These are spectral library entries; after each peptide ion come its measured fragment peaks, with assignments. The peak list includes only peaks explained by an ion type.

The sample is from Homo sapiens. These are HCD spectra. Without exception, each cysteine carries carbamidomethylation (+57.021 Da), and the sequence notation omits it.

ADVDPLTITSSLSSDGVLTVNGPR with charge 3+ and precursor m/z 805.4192
159.076 14 a2
175.118 25 y1
183.149 12 PL-CO internal
187.071 30 b2
211.144 11 PL internal
215.138 15 LT internal
294.179 23 PLT-H2O internal
312.191 14 PLT internal
329.191 15 y3
443.235 27 y4
542.303 29 y5
643.350 81 y6
712.346 10 b7
756.437 100 y7
912.519 32 y9
1027.549 44 y10
1114.573 32 y11
1201.622 44 y12
Certainty: high

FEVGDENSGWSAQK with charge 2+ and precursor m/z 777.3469
120.081 46 immonium F
129.102 20 y1-H2O
130.086 8 y1-NH3
147.113 18 y1
249.123 55 a2
277.118 100 b2
346.207 8 y3
376.187 8 b3
433.241 26 y4
639.291 12 y12++
676.343 15 y6
763.370 16 y7
877.409 18 y8
1006.466 17 y9
1178.505 77 y11
1277.574 44 y12
Certainty: high

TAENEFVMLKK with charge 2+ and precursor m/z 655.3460
120.081 59 immonium F
129.103 62 y1-H2O
130.087 12 y1-NH3
145.098 100 a2
147.113 31 y1
173.092 68 b2
201.088 10 AE internal
226.083 10 EN-H2O internal
231.116 8 VM internal
244.094 10 EN internal
275.208 27 y2
302.135 15 b3
388.293 27 y3
519.335 34 y4
545.228 8 b5
560.299 16 y9-H2O++
569.300 10 y9++
604.818 15 y10++
618.400 13 y5
765.469 44 y6
894.514 37 y7
1008.559 54 y8
1137.602 30 y9
Certainty: high